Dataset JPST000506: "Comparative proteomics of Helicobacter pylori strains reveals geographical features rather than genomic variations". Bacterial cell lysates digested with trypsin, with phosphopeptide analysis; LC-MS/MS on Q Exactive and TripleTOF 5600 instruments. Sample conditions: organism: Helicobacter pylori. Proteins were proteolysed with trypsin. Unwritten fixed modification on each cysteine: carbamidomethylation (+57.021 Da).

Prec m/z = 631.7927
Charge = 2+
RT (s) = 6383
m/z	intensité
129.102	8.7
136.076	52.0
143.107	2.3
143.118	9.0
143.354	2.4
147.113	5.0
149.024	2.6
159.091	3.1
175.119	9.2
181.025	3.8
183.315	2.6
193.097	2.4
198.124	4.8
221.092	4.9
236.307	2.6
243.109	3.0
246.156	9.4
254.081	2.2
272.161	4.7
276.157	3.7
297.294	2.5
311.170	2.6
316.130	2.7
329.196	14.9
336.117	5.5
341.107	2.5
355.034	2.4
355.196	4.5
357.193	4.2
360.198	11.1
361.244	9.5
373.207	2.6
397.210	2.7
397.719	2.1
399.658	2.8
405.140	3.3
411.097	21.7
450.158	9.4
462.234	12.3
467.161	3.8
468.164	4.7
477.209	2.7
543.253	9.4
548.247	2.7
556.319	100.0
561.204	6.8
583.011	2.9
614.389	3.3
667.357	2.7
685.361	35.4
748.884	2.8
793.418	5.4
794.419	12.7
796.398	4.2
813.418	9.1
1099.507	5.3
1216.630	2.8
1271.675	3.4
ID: YGDNQEPVNAR
Confidence: 99%
Could also be: none found
Modifications: none
Calculated monoisotopic mass: 1261.5687 Da
Organism: Helicobacter pylori
Neutral mass: 1261.571 Da
Order taken from the database: P7-V8
Identified fragments: {"136.076": "imm(Y)", "175.119": "y(1)", "193.097": "a(2)", "221.092": "b(2)", "243.109": "int(NQ)", "246.156": "y(2)", "311.170": "int(PVN)", "336.117": "b(3)", "360.198": "y(3)", "450.158": "b(4)", "556.319": "y(5)", "667.357": "y(6)-H2O", "685.361": "y(6)", "796.398": "y(7)-NH3", "813.418": "y(7)", "1099.507": "y(10)"}